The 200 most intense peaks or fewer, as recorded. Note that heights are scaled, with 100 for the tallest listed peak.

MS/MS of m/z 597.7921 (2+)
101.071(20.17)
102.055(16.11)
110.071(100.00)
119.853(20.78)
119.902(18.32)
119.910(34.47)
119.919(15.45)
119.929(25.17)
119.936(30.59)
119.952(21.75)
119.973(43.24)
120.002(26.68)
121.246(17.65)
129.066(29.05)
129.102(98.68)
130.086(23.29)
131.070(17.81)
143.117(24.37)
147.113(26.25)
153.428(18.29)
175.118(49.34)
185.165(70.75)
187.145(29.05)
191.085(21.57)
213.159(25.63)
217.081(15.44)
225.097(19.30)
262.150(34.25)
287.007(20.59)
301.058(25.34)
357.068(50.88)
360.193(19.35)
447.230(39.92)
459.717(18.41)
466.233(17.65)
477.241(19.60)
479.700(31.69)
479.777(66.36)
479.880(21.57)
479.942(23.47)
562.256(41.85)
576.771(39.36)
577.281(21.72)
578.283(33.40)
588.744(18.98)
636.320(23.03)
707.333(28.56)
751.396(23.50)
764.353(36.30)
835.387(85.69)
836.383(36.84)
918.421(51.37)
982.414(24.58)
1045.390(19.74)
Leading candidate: LVM[+15.9949]AGETTNSR (0.99)
Monoisotopic mass: 1193.5710 Da; Matched intensity: 31%; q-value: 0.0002; Protein: DNA (cytosine-5)-methyltransferase 1 (DNMT1, P26358)
Fragment assignments:
y8: 835.387
a2: 185.165
y9-CH4SO: 918.421
y1: 175.118
y8 13C: 836.383
y7: 764.353
y2: 262.150
y5: 578.283
y6: 707.333
b2: 213.159
y9: 982.414
y4: 477.241
b3: 360.193
immonium E: 102.055

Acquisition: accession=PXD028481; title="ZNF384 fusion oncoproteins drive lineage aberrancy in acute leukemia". The sample analysed here came from Homo sapiens. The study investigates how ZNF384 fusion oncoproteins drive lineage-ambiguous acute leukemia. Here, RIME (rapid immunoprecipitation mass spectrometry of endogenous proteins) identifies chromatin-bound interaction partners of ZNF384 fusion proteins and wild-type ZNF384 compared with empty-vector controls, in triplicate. Experimental condition: extract: RIME chromatin immunoprecipitation. For digestion, trypsin was used. The spectra come from Q Exactive, and fragmentation was by HCD.